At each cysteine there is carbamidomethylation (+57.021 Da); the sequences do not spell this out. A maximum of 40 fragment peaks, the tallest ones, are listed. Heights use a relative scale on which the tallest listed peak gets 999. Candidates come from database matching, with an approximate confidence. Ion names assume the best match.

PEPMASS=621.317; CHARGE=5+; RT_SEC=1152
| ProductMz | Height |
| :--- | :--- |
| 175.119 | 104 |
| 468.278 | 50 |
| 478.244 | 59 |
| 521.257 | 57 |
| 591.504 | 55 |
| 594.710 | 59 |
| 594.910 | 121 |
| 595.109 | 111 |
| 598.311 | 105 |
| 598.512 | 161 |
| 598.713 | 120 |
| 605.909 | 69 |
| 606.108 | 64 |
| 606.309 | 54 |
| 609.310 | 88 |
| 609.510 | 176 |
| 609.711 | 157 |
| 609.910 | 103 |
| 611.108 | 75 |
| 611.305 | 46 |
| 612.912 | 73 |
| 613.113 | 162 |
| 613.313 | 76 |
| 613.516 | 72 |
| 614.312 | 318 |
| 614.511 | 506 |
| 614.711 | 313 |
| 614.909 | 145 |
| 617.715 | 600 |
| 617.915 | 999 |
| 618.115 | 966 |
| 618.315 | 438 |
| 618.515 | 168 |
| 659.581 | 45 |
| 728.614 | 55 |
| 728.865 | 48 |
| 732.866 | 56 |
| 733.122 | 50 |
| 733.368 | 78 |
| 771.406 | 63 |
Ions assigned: 617.92 -> prec-NH3^5+, 618.12 -> prec-NH3^5+ M+1, 617.72 -> prec-H2O^5+, 618.32 -> b14^3+, 598.51 -> y22^5+ M+1, 598.71 -> y22^5+ M+2, 598.31 -> y22^5+, 175.12 -> y1, 771.41 -> y12^2+, 478.24 -> b10^3+, 521.26 -> b11^3+, 468.28 -> y3
Proposed peptides:
1. DERYRERRDREPPPPERERDHRR	60%
2. another sequence or form	40%

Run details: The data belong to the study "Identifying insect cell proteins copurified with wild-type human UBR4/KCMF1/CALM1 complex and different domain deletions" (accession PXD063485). The specimen is from Trichoplusia ni. Sample conditions: strain: High Five cells; material: purified recombinant human UBR4/KCMF1/CALM1 complex with copurified insect proteins; extract: HisTrap affinity and size-exclusion purification. The proteins underwent Asp-N digestion. Acquired on Orbitrap Exploris 480 with HCD.